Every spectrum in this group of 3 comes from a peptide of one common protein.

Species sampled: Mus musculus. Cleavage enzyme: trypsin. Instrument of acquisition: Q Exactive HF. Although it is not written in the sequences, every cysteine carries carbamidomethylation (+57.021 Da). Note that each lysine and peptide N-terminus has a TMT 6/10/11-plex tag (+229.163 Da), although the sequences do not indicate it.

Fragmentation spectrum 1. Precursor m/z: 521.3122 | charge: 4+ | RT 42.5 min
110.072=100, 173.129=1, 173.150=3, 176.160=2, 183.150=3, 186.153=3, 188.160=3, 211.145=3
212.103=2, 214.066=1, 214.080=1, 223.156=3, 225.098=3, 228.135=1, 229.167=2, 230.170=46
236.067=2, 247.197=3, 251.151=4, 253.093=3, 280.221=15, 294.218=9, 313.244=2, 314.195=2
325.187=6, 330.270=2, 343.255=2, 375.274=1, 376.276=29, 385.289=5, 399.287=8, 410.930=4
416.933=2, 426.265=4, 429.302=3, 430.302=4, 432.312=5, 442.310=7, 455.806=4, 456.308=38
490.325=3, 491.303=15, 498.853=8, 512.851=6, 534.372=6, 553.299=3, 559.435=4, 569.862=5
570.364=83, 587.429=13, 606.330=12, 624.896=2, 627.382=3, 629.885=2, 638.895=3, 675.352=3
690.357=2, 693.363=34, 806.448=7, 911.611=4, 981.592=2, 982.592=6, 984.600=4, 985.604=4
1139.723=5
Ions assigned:
y1 +K 376.276
y2 +D 491.303
y3 +D 606.330
y4 +S 693.363
y5 +L 806.448
b1 +K 587.429
b1++ 294.218
b3++ +PL 399.287
b4 +N 911.611
b4++ 456.308
b5++ +I 512.851
b6 +D 1139.723
b6++ 570.364
b7++ +H 638.895
b7+++ 426.265
y4-H2O 675.352
b7-H2O++ 629.885
a1 559.435
int PL-CO 183.150
int PL 211.145
int HL-CO 223.156
int DH-CO 225.098
int LN 228.135
int HL 251.151
int DH 253.093
int PLN 325.187
int PLNID 553.299
int PLNIDH 690.357
immonium H 110.072
whole tag 230.170
Top candidate: KPLNIDHLSDDK
Confidence: very high, 99%
Could also be: none close

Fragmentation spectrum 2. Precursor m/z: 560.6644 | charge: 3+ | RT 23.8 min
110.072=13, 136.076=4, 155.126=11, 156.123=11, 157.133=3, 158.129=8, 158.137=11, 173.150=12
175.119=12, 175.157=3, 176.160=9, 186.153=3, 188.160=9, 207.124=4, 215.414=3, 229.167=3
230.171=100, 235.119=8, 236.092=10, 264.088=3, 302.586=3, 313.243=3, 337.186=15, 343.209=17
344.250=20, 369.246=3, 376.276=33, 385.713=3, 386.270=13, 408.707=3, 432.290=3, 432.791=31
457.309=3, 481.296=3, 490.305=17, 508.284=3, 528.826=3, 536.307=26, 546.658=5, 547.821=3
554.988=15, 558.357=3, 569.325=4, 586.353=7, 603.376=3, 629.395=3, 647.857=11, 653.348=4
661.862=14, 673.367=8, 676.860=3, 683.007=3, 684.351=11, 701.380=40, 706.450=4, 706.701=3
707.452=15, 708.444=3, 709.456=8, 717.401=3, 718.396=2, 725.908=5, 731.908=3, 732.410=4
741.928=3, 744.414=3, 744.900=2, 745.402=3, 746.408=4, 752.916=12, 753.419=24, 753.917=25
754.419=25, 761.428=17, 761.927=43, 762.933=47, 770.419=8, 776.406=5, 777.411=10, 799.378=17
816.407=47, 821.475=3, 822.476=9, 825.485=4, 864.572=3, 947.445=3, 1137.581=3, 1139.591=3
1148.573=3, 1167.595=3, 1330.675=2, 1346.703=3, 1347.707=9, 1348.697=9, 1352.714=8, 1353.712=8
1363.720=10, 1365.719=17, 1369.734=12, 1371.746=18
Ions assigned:
y1 +K 376.276
y3 +MK 864.572
y3++ 432.791
y4++ +D 490.305
y5++ +D 547.821
y7++ +AE 647.857
b1 +R 386.270
b2 +A 457.309
b3 +E 586.353
b4 +D 701.380
b5 +D 816.407
b5++ 408.707
b6 +M 947.445
y4-H2O++ 481.296
b3-NH3 569.325
b4-NH3 684.351
b5-NH3 799.378
a3 558.357
p-NH3+++ 554.988
whole tag 230.171
Top candidate: RAEDDMKK
Confidence: very high, 99%
Could also be: none close

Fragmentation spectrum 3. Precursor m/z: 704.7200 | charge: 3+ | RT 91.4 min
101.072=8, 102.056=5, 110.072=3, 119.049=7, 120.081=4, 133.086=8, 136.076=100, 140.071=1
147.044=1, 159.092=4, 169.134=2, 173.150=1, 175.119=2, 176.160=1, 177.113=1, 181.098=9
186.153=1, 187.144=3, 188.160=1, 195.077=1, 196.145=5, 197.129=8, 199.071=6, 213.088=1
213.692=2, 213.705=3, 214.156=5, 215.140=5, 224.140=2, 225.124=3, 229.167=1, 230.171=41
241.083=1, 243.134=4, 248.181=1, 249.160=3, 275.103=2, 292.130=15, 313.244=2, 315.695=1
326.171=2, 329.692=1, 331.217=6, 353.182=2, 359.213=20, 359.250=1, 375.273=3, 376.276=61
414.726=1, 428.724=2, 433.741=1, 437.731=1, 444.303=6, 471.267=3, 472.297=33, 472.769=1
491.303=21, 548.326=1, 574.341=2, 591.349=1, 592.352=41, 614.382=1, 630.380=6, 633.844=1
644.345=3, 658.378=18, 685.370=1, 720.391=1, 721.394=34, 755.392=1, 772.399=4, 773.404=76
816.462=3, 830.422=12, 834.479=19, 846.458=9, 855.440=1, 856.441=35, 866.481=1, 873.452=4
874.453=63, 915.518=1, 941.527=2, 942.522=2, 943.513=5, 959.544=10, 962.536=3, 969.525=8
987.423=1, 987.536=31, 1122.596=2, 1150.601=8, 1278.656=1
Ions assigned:
y1 +K 376.276
y2 +D 491.303
y3 +T 592.352
y4 +E 721.394
y5 +L 834.479
y6 +Q 962.536
b1 +E 359.213
b2 +L 472.297
b3 +W 658.378
b4 +D 773.404
b5 +T 874.453
b6 +L 987.536
b7 +Y 1150.601
b8 +Q 1278.656
y1-NH3 359.250
y3-H2O 574.341
y5-H2O 816.462
y6-H2O++ 472.769
b4-H2O 755.392
b5-H2O 856.441
b6-H2O 969.525
a1 331.217
a2 444.303
a3 630.380
a5 846.458
a6 959.544
int TL-CO 187.144
int TL-H2O 197.129
int TL 215.140
int LE-H2O 225.124
int LE 243.134
int YQ 292.130
immonium Q 101.072
immonium E 102.056
immonium Y 136.076
immonium W 159.092
whole tag 230.171
Top candidate: ELWDTLYQLETDK
Confidence: very high, 99%
Could also be: none close

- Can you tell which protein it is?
  Troponin T, fast skeletal muscle (Tnnt3, Q9QZ47).

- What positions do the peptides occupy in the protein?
  RAEDDMKK (150-157), KPLNIDHLSDDK (198-209), ELWDTLYQLETDK (216-228).

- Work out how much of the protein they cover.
  The coverage comes to 33 of 272 residues, or 12%.